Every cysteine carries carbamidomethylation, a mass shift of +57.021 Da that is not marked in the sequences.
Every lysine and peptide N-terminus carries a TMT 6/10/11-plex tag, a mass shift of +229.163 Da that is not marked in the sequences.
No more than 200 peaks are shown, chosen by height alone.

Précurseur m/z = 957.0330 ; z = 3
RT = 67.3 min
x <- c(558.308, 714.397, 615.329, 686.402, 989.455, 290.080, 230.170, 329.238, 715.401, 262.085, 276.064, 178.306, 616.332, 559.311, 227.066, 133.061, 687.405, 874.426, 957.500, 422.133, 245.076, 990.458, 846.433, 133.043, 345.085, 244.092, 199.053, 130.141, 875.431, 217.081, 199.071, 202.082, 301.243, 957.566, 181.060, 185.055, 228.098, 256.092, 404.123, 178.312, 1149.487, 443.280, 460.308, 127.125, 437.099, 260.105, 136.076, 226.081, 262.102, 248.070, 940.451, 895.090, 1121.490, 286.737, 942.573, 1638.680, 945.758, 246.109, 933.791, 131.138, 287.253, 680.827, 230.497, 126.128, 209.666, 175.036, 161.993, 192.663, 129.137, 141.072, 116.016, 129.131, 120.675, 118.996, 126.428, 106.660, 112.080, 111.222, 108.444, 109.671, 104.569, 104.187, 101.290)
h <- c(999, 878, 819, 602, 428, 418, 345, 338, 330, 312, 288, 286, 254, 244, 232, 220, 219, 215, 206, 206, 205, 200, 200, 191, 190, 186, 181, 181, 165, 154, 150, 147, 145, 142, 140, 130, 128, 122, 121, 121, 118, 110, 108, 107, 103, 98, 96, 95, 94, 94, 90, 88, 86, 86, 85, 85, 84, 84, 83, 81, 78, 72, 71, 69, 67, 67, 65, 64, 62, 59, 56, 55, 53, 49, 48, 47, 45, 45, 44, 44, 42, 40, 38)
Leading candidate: VNDGVCDCCDGTDEYNSGTVCEN, probability 0.99
Mods: only the fixed ones
Formula: C107[13C]4H170N31[15N]O49S4
Precursor error: -0.4 ppm
Bond coverage: 11 of 22
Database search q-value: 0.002
Species: Mus musculus
Measured neutral mass: 2868.077 Da
Order taken from the database: C9-V20
Peak labels:
| m/z | ion |
|---|---|
| 133.06 | y1 +N |
| 262.10 | y2 +E |
| 422.13 | y3 +C |
| 329.24 | b1 +V |
| 443.28 | b2 +N |
| 558.31 | b3 +D |
| 615.33 | b4 +G |
| 714.40 | b5 +V |
| 874.43 | b6 +C |
| 989.46 | b7 +D |
| 1149.49 | b8 +C |
| 244.09 | y2-H2O |
| 245.08 | y2-NH3 |
| 404.12 | y3-H2O |
| 301.24 | a1 |
| 686.40 | a5 |
| 846.43 | a6 |
| 1121.49 | a8 |
| 199.07 | internal TD-H2O |
| 202.08 | internal NS |
| 217.08 | internal TD |
| 228.10 | internal SGT-H2O |
| 246.11 | internal SGT |
| 248.07 | internal CD-CO |
| 260.11 | internal VC |
| 262.09 | internal CE-CO |
| 276.06 | internal CD |
| 290.08 | internal CE |
| 133.04 | Imm-C(cam) |
| 136.08 | Imm-Y |
| 230.17 | whole tag |
| 126.13 | tag reporter |
| 127.13 | tag reporter |
| 129.13 | tag reporter |
| 129.14 | tag reporter |
| 130.14 | tag reporter |
| 131.14 | tag reporter |
| 559.31 | b3 iso1 |
| 616.33 | b4 iso1 |
| 687.41 | a5 iso1 |
| 715.40 | b5 iso1 |
| 875.43 | b6 iso1 |
| 990.46 | b7 iso1 |

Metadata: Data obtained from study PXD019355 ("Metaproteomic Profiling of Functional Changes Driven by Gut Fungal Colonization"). The sample is from Mus musculus. Conditions of this sample: material: jejunal tissue. The digest was prepared with trypsin. Note that the data were acquired on Orbitrap Fusion Lumos with HCD fragmentation.